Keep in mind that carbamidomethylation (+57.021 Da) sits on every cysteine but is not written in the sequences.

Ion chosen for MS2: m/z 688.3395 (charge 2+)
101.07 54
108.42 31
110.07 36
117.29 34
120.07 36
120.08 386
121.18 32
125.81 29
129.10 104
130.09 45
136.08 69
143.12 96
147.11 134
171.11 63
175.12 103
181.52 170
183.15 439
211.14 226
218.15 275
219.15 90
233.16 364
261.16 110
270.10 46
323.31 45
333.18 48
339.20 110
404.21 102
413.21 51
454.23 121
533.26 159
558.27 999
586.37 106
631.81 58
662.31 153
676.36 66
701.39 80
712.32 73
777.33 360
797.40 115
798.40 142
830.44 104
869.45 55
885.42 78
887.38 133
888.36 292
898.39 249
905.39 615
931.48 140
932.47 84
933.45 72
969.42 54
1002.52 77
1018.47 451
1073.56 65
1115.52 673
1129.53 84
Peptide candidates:
* LFPLQDEEADAK	99%
Intensity explained: 72%
From protein: K Homology domain-containing protein (TGME49_209210, S8FEY2)
Location: 264-275
Protein's organism: Toxoplasma gondii
Fragment ions: 558.27 -> y10^2; 1115.52 -> y10; 905.39 -> y8; 1018.47 -> y9; 183.15 -> PL-28 internal; 120.08 -> imm F; 233.16 -> a2; 777.33 -> y7; 888.36 -> y8-17; 218.15 -> y2; 211.14 -> PL internal; 533.26 -> y5; 662.31 -> y6; 147.11 -> y1; 887.38 -> y8-18; 454.23 -> PLQD internal; 339.20 -> PLQ internal; 261.16 -> b2; 129.10 -> y1-18; 404.21 -> y4; 712.32 -> PLQDEE internal; 631.81 -> y11^2; 101.07 -> imm Q; 333.18 -> y3; 130.09 -> y1-17

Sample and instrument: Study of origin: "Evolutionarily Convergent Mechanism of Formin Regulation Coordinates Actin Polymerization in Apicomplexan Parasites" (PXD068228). The sample comes from Toxoplasma gondii ME49. Experimental condition: strain: ME49; extract: in-gel tryptic digest. Proteolysis was carried out with trypsin. Instrument: Orbitrap Eclipse.